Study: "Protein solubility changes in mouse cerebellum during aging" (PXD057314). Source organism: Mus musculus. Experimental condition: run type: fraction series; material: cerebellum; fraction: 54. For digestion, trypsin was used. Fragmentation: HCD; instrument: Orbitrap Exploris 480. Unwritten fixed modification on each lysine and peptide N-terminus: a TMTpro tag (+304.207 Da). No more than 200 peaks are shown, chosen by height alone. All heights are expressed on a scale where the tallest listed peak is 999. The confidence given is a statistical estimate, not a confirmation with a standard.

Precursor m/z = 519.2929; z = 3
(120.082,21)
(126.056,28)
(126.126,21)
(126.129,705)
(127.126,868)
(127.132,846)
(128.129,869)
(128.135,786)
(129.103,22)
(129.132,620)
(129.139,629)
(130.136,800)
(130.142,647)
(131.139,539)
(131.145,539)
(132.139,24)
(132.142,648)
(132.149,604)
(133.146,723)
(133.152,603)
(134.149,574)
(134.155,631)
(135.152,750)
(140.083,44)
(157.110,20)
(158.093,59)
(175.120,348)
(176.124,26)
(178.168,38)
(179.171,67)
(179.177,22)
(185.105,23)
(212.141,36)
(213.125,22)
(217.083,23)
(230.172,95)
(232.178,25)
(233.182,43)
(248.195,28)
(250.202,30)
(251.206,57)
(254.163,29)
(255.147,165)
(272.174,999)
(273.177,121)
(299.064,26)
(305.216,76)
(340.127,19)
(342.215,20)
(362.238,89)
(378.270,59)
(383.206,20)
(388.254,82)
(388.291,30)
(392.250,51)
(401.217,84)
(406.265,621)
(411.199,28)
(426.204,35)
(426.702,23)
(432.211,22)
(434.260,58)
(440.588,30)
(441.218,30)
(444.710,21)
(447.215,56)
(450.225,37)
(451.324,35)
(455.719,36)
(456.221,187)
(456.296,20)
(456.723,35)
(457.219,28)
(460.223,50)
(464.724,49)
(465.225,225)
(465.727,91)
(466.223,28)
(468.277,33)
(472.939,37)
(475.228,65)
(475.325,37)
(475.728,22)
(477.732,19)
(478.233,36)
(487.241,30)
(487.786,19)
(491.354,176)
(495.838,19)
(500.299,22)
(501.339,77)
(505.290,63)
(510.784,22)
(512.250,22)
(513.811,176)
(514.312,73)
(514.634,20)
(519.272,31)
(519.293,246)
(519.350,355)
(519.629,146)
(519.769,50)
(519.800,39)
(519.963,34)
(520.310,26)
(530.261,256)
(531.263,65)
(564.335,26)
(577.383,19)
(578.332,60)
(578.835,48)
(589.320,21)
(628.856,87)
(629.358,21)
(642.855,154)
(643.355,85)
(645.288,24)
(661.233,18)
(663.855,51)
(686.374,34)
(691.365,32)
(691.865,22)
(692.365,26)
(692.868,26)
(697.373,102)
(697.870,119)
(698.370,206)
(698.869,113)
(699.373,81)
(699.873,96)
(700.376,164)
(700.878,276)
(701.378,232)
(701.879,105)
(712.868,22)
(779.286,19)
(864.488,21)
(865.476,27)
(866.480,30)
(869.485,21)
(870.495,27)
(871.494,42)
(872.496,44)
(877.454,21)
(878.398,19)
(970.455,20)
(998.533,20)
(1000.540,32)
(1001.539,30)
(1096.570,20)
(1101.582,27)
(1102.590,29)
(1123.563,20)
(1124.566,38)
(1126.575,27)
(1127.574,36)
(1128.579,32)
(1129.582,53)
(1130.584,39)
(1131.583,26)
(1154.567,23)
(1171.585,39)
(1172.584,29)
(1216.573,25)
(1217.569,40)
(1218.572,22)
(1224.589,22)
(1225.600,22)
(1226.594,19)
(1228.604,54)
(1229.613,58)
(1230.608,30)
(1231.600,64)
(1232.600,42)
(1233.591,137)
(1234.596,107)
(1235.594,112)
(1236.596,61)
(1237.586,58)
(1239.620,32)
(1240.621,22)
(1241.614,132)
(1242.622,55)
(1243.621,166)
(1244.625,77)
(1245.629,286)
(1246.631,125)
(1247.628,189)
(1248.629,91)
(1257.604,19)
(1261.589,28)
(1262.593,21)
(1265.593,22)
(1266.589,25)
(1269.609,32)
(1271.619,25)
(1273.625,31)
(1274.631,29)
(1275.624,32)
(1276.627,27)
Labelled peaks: 272.17 y2; 128.13 reporter; 127.13 reporter; 127.13 reporter; 130.14 reporter; 128.14 reporter; 135.15 reporter; 133.15 reporter; 126.13 reporter; 132.14 reporter; 130.14 reporter; 134.16 reporter; 129.14 reporter; 129.13 reporter; 132.15 reporter; 133.15 reporter; 134.15 reporter; 131.14 reporter; 131.15 reporter; 175.12 y1; 530.26 y4; 519.29 p 3+; 513.81 b4 2+; 255.15 y2-NH3; 642.86 b6 2+; 519.63 p 3+ iso1; 273.18 y2 iso1; 643.36 b6 2+ iso1; 401.22 y3; 305.22 intact tag; 514.31 b4 2+ iso1; 531.26 y4 iso1; 578.33 b5 2+; 158.09 y1-NH3; 392.25 b1; 578.84 b5 2+ iso1; 519.96 p 3+ iso2; 254.16 y2-H2O; 176.12 y1 iso1; 645.29 y5; 132.14 reporter; 512.25 y4-H2O; 126.13 reporter; 157.11 y1-H2O; 456.30 b3 2+; 383.21 y3-H2O
Assignment: SSKDEEPR, 0.99
Mods: only the fixed ones
Chemical formula: C53[13C]14H112N14[15N]4O23
Calculated monoisotopic mass: 1554.8499 Da
Error: +4.5 ppm
Share of listed intensity explained: 64%
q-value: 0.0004
Source protein: Formin-binding protein 1-like (Fnbp1l, Q8K012)
Organism: Mus musculus